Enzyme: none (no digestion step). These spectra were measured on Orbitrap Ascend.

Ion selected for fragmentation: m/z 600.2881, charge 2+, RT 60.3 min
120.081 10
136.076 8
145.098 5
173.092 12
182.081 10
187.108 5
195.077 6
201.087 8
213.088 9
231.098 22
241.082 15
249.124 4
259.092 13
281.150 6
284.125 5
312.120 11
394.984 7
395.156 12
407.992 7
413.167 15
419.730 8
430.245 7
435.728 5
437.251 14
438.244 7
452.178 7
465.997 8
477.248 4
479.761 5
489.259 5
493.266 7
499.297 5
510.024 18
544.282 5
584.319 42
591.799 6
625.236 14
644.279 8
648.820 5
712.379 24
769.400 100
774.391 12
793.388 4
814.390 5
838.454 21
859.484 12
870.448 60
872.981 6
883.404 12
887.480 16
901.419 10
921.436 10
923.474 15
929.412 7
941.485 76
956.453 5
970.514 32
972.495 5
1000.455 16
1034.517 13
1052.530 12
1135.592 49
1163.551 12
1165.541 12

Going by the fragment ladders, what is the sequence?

Precursor neutral mass is 1198.562 Da (m/z 600.2881, charge state 2+).

The y ions, taken from the C-terminus, build up from water plus a proton (19.018):
y1 182.081: +163.063 = Y
y2 281.150: +99.069 = V
y3 437.251: +156.101 = R
y4 584.319: +147.068 = F
y5 712.379: +128.060 = Q
y6 769.400: +57.021 = G
y7 870.448: +101.048 = T
y8 941.485: +71.037 = A
Difference between MH+ and the last y ion: 258.08 = possibly E + E

Reading, N- to C-terminus: <258.08>ATGQFRVY (unresolved stretches are given as masses).

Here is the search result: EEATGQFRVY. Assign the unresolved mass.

Gap 258.08 -> EE (258.085)
The peptide's calculated mass is 1198.562 Da.

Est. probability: 0.99
Labelled peaks: 769.400 is y6, 941.485 is y8, 870.448 is y7, 584.319 is y4, 712.379 is y5, 231.098 is a2, 413.167 is b4-H2O, 241.082 is b2-H2O, 923.474 is y8-H2O, 437.251 is y3, 259.092 is b2, 173.092 is int. AT, 312.120 is b3-H2O, 901.419 is b8-H2O, 182.081 is y1, 120.081 is imm(F), 136.076 is imm(Y), 281.150 is y2, 435.728 is y7^2, 145.098 is int. AT-CO, 489.259 is int. GQFR
Probably mixed in: AEADGLSTNHW, 2+, precursor 600.77. Ions: 201.087 is b2, 644.279 is y5, 814.390 is y7, 929.412 is y8, 1000.455 is y9